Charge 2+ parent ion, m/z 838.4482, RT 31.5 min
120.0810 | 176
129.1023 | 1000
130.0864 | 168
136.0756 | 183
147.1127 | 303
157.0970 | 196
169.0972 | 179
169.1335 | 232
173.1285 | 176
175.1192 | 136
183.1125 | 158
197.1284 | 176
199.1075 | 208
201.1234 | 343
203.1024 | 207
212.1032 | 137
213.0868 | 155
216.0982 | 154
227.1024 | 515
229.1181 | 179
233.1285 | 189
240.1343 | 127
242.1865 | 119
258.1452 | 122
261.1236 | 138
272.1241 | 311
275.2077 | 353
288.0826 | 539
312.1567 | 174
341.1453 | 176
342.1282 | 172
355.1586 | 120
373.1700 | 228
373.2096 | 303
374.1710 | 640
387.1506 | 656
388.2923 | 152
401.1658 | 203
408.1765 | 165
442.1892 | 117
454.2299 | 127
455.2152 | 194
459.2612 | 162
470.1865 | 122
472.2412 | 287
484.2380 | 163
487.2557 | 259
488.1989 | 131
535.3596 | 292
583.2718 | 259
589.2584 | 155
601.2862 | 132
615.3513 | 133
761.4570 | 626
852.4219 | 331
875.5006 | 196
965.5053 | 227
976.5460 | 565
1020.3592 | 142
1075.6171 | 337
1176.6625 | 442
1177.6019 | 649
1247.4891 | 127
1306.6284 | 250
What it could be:
  VGDDLTVTNPEFIKK 99%
Elemental formula: C75H122N18O25 | Precursor error: -0.6 ppm | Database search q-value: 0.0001 | Precursor neutral mass: 1674.882 Da
Fragment annotation:
120.0810 → imm F
129.1023 → a2
130.0864 → y1-17
147.1127 → y1
157.0970 → b2
272.1241 → b3
275.2077 → y2
288.0826 → internal-GDD
341.1453 → internal-NPE
374.1710 → internal-PEF
387.1506 → b4
388.2923 → y3
401.1658 → internal-GDDL
487.2557 → internal-PEFI
535.3596 → y4
583.2718 → b6-18
601.2862 → b6
615.3513 → internal-PEFIK
761.4570 → y6
875.5006 → y7
976.5460 → y8
1075.6171 → y9
1176.6625 → y10

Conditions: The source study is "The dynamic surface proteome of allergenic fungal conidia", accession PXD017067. Sample conditions: organism: Alternaria alternata; material: resting conidia. Digestion of the proteins employed trypsin. Instrument used: Q Exactive.